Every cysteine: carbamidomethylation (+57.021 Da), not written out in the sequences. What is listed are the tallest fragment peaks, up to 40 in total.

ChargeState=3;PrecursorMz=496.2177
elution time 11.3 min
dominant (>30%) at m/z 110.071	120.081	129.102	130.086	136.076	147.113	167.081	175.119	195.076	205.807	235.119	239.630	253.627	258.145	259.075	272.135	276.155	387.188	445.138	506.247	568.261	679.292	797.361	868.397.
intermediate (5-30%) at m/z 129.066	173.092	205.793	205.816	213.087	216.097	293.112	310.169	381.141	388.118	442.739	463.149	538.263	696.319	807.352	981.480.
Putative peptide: EM[+15.9949]EGLSQQYEEK
Match confidence: almost certain, 99%
Calculated mass: 1485.6293 Da; Error: +1.3 ppm; Intensity explained: 44%; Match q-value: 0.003; Protein: Myosin-11 (Myh11, O08638); Measured neutral mass: 1485.631 Da
Ions assigned: 129.102 y1-H2O; 130.086 y1-NH3; 136.076 imm(Y); 147.113 y1; 213.087 b2-CH4SO; 258.145 y2-H2O; 259.075 b2-H2O; 276.155 y2; 387.188 y3-H2O; 388.118 b3-H2O; 445.138 b4-H2O; 463.149 b4; 568.261 y4; 696.319 y5; 807.352 y6-NH3
Another precursor seems to contribute: RDPHLACVAYER (3+, m/z 496.25): 175.119 y1; 272.135 b2; 506.247 b4; 538.263 y4; 797.361 y6; 868.397 y7; 981.480 y8

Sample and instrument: Species of origin: Mus musculus. Sample details: treatment: IgG control pull-down. Proteins were cut into peptides with trypsin. How were the spectra acquired? On Q Exactive, using HCD.